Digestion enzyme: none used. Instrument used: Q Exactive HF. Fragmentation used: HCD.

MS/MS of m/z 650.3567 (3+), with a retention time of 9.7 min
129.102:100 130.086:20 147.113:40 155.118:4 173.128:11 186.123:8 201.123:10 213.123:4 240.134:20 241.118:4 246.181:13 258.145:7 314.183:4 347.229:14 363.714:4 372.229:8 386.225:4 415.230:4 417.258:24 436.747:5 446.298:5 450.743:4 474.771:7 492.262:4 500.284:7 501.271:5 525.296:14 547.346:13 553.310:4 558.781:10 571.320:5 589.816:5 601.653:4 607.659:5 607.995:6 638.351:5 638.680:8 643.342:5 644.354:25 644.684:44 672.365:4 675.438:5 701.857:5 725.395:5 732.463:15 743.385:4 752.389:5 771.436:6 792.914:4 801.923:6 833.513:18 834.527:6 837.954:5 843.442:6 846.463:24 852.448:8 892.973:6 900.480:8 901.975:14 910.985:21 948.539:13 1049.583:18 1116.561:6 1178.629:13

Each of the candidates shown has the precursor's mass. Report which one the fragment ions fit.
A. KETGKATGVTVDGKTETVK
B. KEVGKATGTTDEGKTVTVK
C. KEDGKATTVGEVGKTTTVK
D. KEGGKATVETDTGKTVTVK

Option: D; peptide: KEGGKATVETDTGKTVTVK. Compare the matched b and y ions: 10 for A, 20 for B, 13 for C and 34 for D.

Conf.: 99%
Marked peaks: 129.10 = y1-H2O; 130.09 = y1-NH3; 147.11 = y1; 173.13 = int. TV-CO; 186.12 = int. GK; 201.12 = int. TV; 240.13 = b2-H2O; 241.12 = b2-NH3; 246.18 = y2; 258.15 = b2; 314.18 = int. GGKA; 347.23 = y3; 386.23 = b8^2; 417.26 = y8^2; 446.30 = y4; 450.74 = b9^2; 474.77 = y9^2; 492.26 = b10-H2O^2; 500.28 = b5; 501.27 = b10^2; 525.30 = y10^2; 547.35 = y5; 553.31 = b6-H2O; 558.78 = b11^2; 571.32 = b6; 589.82 = y11^2; 607.66 = y18^3; 608.00 = y18^3 iso1; 644.35 = precursor-H2O^3; 644.68 = precursor-NH3^3; 672.37 = b7; 675.44 = y6; 701.86 = b14^2; 725.40 = y14^2; 732.46 = y7; 743.39 = b15-H2O^2; 752.39 = b15^2; 771.44 = b8; 792.91 = b16-H2O^2; 801.92 = b16^2; 833.51 = y8; 837.95 = y17-NH3^2; 843.44 = b17-H2O^2; 846.46 = y17^2; 852.45 = b17^2; 892.97 = b18-H2O^2; 900.48 = b9; 901.98 = b18^2; 910.99 = y18^2; 948.54 = y9; 1049.58 = y10; 1116.56 = b11; 1178.63 = y11